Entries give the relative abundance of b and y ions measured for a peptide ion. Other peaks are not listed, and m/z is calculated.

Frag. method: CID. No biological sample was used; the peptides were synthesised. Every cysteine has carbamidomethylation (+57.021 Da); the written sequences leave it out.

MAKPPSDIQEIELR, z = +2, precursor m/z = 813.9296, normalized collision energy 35
288.203 3 y(2)
331.180 2 b(3)
364.176 1 b(7)++
417.246 1 y(3)
428.233 1 b(4)
450.761 1 y(7)++
508.275 1 y(8)++
525.285 1 b(5)
530.330 2 y(4)
549.268 1 b(10)++
551.791 1 y(9)++
600.317 3 y(10)++
605.810 1 b(11)++
612.317 1 b(6)
648.843 100 y(11)++
659.372 1 y(5)
670.332 1 b(12)++
712.891 20 y(12)++
727.344 3 b(7)
748.409 1 y(13)++
787.431 2 y(6)
840.428 1 b(8)
900.515 6 y(7)
968.487 1 b(9)
1015.542 1 y(8)
1097.530 1 b(10)
1102.574 2 y(9)
1199.627 8 y(10)
1210.614 1 b(11)
1296.679 46 y(11)
1339.656 2 b(12)
1424.774 1 y(12)
1452.740 1 b(13)
1495.812 1 y(13)

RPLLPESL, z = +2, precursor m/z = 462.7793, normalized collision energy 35
132.102 1 y(1)
219.134 21 y(2)
240.668 1 b(4)++
254.161 7 b(2)
289.195 1 b(5)++
348.177 1 y(3)
353.716 2 b(6)++
367.245 5 b(3)
397.232 34 b(7)++
445.229 99 y(4)
480.329 100 b(4)
558.313 5 y(5)
577.382 1 b(5)
671.397 3 y(6)
706.425 48 b(6)
768.450 1 y(7)
793.457 25 b(7)

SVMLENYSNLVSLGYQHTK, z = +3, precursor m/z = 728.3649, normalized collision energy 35
248.160 1 y(2)
257.143 1 y(4)++
318.148 5 b(3)
338.674 1 y(5)++
367.185 1 y(6)++
385.219 1 y(3)
423.727 1 y(7)++
431.232 4 b(4)
467.243 1 y(8)++
513.278 1 y(4)
516.777 1 y(9)++
560.275 2 b(5)
573.319 1 y(10)++
630.341 1 y(11)++
673.857 12 y(12)++
674.318 12 b(6)
676.341 1 y(5)
733.363 1 y(6)
755.388 11 y(13)++
812.410 30 y(14)++
837.381 1 b(7)
846.447 1 y(7)
876.931 61 y(15)++
933.473 58 y(16)++
933.479 58 y(8)
968.467 1 b(17)++
998.993 100 y(17)++
1032.547 1 y(9)
1038.456 1 b(9)
1048.528 1 y(18)++
1145.631 1 y(10)
1151.540 1 b(10)
1250.609 1 b(11)
1259.674 1 y(11)
1337.641 1 b(12)
1346.706 1 y(12)
1507.746 1 b(14)

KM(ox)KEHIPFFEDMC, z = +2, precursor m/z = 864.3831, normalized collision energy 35
276.138 3 b(2)
310.089 6 y(2)
392.213 6 b(6)++
404.233 2 b(3)
425.116 3 y(3)
514.273 1 b(8)++
533.275 2 b(4)
554.159 4 y(4)
587.807 2 b(9)++
598.249 1 y(9)++
652.329 8 b(10)++
662.770 2 y(10)++
670.334 9 b(5)
701.227 17 y(5)
709.842 33 b(11)++
775.363 93 b(12)++
783.418 72 b(6)
800.336 24 y(12)++
848.295 6 y(6)
880.471 3 b(7)
945.348 100 y(7)
1027.539 12 b(8)
1058.432 10 y(8)
1174.608 7 b(9)
1195.491 6 y(9)
1303.650 6 b(10)
1324.534 3 y(10)
1418.677 7 b(11)
1452.629 4 y(11)
1549.718 4 b(12)
1599.664 2 y(12)